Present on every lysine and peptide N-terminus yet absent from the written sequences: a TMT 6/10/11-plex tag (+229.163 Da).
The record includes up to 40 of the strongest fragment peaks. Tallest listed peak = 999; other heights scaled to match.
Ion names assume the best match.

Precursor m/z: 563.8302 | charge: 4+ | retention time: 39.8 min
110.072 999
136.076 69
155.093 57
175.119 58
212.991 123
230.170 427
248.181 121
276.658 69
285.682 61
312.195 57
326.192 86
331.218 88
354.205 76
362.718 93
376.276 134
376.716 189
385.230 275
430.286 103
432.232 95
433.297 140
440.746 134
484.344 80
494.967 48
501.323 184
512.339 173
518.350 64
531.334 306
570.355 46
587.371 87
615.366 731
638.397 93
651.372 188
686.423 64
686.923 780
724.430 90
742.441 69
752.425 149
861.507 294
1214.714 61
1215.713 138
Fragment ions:
| m/z | ion |
|---|---|
| 110.072 | immonium H |
| 686.923 | y9(2+) |
| 615.366 | b4 |
| 230.170 | cleaved tag |
| 861.507 | y6 |
| 376.716 | b5(2+) |
| 651.372 | y4 |
| 501.323 | b3 |
| 512.339 | int. PGK |
| 752.425 | b5 |
| 440.746 | b6(2+) |
| 376.276 | y1 |
| 430.286 | b2 |
| 432.232 | b6-NH3(2+) |
| 638.397 | y8(2+) |
| 724.430 | a5 |
| 331.218 | b1 |
| 587.371 | a4 |
| 326.192 | y4(2+) |
| 742.441 | y10-NH3(2+) |
Peptide call: TVANHQPGKPLSGMK (high)
Modifications: only the fixed ones; Elemental formula: C91[13C]12H173N24[15N]3O26S; Precursor mass error: -7.2 ppm; Matched intensity: 72%; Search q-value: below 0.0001; Source protein: Ubiquinone biosynthesis O-methyltransferase, mitochondrial (COQ3, A0A9L0R060); Residues: 136-150; Measured neutral mass: 2251.292 Da; Order taken from the database: G8-K9, P10-L11, S12-M14

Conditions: The sample was prepared from Equus caballus. The sample: strain: Warmblood; material: gluteus medius muscle; mixed groups: myofibrillar myopathy and control horses in one TMT10 set; extract: RIPA buffer protein extract, tryptic peptides. The protease used was trypsin. Instrument used: Q Exactive HF.